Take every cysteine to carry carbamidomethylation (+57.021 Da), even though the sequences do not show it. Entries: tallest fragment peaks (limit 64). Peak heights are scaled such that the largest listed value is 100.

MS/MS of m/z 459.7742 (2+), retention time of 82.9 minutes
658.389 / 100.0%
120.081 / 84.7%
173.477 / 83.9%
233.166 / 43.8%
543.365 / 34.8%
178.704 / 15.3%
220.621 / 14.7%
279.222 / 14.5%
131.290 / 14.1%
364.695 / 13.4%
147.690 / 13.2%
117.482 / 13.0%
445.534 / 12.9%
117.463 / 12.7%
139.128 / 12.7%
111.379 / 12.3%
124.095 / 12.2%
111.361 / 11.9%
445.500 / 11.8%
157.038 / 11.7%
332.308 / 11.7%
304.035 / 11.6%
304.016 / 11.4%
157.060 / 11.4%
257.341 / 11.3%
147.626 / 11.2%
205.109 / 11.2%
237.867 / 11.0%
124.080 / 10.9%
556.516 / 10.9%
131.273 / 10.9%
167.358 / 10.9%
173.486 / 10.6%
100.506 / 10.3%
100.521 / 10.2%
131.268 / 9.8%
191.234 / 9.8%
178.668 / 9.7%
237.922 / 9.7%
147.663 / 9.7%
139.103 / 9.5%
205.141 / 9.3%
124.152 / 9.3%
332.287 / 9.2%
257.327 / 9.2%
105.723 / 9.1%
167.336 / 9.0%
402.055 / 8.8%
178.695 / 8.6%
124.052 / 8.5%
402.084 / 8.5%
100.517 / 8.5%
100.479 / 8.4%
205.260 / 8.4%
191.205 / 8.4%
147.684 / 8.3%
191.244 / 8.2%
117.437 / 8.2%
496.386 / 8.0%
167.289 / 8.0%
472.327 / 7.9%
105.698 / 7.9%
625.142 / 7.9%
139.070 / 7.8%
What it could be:
1. FLDAILAR [probable]
Molecular formula: C43H71N11O11; Calculated mass: 917.5335 Da; Intensity explained: 28%; Cleavages seen: 3 of 7; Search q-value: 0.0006; Protein match: Ribosomal RNA small subunit methyltransferase H (rsmH, P62470); Position in protein: 236-243
What each peak is: [(658.389, "y6"), (120.081, "imm(F)"), (233.166, "a2"), (543.365, "y5"), (472.327, "y4")]

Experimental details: The specimen is from Nitratidesulfovibrio vulgaris str. Hildenborough. Recorded for this sample: strain: Hildenborough DSM 644; material: whole cell pellet; treatment: no sulfamethoxazole; dose: 0 µM; medium: hydrogen, acetate, sulfate; time: day 31, late stationary phase; extract: tryptic digest of crude extract. Protease: trypsin. MS/MS on Orbitrap Fusion, fragmentation by HCD.